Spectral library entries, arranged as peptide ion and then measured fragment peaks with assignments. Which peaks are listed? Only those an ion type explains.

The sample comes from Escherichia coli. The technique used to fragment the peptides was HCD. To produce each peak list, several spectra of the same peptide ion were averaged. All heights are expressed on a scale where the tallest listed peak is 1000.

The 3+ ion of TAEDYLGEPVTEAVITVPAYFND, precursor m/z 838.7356
102.055 Th / 158 "E immonium"
120.081 Th / 941 "F immonium"
136.076 Th / 507 "Y immonium"
141.102 Th / 197 "int PA-CO"
145.097 Th / 189 "a2+"
169.097 Th / 770 "int PA"
173.092 Th / 292 "b2+"
231.061 Th / 273 "y2-NH3+"
231.096 Th / 171 "int TE"
248.087 Th / 566 "y2+"
262.120 Th / 219 "int FN"
283.144 Th / 164 "int YF-CO"
302.134 Th / 245 "b3+"
311.139 Th / 134 "int YF"
332.160 Th / 885 "int PAY"
378.131 Th / 127 "y3-NH3+"
395.157 Th / 127 "y3+"
417.162 Th / 141 "b4+"
479.229 Th / 221 "int PAYF"
498.257 Th / 289 "int PVTEA"
580.219 Th / 167 "b5+"
593.271 Th / 184 "int PAYFN"
675.297 Th / 153 "b6-H2O+"
693.305 Th / 248 "b6+"
709.280 Th / 344 "y6-NH3+"
726.306 Th / 1000 "y6+"
825.383 Th / 157 "y7+"
861.363 Th / 228 "b8-H2O+"
879.372 Th / 490 "b8+"
1376.631 Th / 169 "b13+"
Confidence: confident, 99%